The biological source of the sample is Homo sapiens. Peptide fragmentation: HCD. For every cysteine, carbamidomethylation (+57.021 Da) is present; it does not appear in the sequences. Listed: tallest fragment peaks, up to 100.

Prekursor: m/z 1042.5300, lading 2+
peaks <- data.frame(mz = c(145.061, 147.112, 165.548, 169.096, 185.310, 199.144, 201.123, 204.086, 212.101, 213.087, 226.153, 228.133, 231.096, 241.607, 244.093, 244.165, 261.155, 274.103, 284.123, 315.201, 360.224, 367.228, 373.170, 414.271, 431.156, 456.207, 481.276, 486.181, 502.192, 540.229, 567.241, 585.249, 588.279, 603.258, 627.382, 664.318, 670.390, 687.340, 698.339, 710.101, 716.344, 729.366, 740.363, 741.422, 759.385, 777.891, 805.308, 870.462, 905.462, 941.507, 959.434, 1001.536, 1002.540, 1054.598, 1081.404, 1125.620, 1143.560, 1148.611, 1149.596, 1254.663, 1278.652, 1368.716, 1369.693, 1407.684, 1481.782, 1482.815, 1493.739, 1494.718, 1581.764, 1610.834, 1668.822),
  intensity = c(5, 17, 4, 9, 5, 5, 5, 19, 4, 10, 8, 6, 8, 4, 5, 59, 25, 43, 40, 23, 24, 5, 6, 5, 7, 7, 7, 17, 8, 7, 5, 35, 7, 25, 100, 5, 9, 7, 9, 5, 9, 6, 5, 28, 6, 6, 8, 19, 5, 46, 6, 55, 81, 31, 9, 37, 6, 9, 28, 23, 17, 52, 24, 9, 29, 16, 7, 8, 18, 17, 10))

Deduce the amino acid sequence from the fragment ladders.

The precursor at m/z 1042.5300 with charge 2+ has a neutral mass of 2083.045 Da.

With water plus a proton (19.018) as the starting point, the y ladder from the C-terminus reads:
y1 147.112: +128.094 = K
y2 261.155: +114.043 = N
y3 360.224: +99.069 = V
y? 627.382: +267.158 = a gap, not read here
y? 741.422: +114.040 = N
y? 870.462: +129.040 = E
y? 941.507: +71.045 = A
y? 1054.598: +113.091 = L/I
y? 1125.620: +71.022 = A
y? 1254.663: +129.043 = E
y? 1368.716: +114.053 = N
y? 1481.782: +113.066 = L/I
y? 1610.834: +129.052 = E
From the final y ion to the whole peptide (MH+): 473.22 = a gap, not read here

Series: b; read from: N-terminus; start: a proton (1.007):
b2 145.061: +144.054 = a gap consistent with G + S
b3 274.103: +129.042 = E
b4 373.170: +99.067 = V
b6 603.258: +230.088 = a gap consistent with E + T
b7 716.344: +113.086 = L/I
b9 959.434: +243.090 = a gap consistent with D + Q, or E + N, or G + W
b11 1143.560: +184.126 = a gap consistent with A + L/I

b 373.170 plus y 1610.834 differs from the neutral mass plus two protons by 101.06 = T

Combined: [gap 144.054]EVTELNEALAEN[gap 267.158]VNK. These steps give only the mass of each gap. Mass does not tell L from I, so L stands for either.

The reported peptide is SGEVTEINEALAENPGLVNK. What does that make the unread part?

SG accounts for the 144.054 gap (calc. 144.053).
PGL accounts for the 267.158 gap (calc. 267.158).
Calculated mass 2083.043 Da; observed 2083.045 Da.

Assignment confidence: secure, 99%
Annotation: 145.06 is b2+, 147.11 is y1+, 201.12 is internal-VT, 212.10 is internal-NP, 213.09 is internal-TE-H2O, 228.13 is internal-IN, 231.10 is internal-TE, 244.09 is internal-NE, 261.16 is y2+, 274.10 is b3+, 360.22 is y3+, 373.17 is b4+, 456.21 is b5-H2O+, 481.28 is internal-PGLVN, 585.25 is b6-H2O+, 603.26 is b6+, 627.38 is y6+, 698.34 is b7-H2O+, 716.34 is b7+, 741.42 is y7+, 870.46 is y8+, 941.51 is y9+, 959.43 is b9+, 1054.60 is y10+, 1125.62 is y11+, 1143.56 is b11+, 1254.66 is y12+, 1368.72 is y13+, 1481.78 is y14+, 1610.83 is y15+